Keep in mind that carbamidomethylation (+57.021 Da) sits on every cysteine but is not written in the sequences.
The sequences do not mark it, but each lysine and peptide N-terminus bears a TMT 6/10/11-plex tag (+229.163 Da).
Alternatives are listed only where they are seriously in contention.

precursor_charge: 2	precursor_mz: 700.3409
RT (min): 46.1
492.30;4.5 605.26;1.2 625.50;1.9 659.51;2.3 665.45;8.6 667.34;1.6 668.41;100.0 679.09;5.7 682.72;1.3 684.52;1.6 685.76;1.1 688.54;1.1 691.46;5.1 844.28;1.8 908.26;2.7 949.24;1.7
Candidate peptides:
#1 FDLSQEM[Oxidation]ER (prob. 90%)
Modifications: oxidation on M7 | Formula: C56[13C]4H95N14[15N]O21S | Calculated mass: 1398.6652 Da | Precursor mass error: +1.4 ppm | Intensity explained: 9% | Backbone bonds with an ion: 1 of 8 | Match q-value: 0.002 | Protein's organism: Homo sapiens | Neutral mass: 1398.667 Da
Interpreted peaks: 492.30 = b2; 691.46 = prec-H2O^2+; 908.26 = y7

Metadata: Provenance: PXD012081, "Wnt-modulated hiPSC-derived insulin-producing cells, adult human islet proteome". Organism(s): Homo sapiens. Recorded for this sample: run type: fraction series; material: hiPSC-derived pancreatic endocrine cells and adult pancreatic islets (mixed in TMT pool); extract: basic pH reversed-phase peptide fraction. Protease for the digest: trypsin. Fragmentation was carried out by CID, with Orbitrap Fusion as the instrument. Fragments were measured at unit resolution, so match them within 0.5 m/z.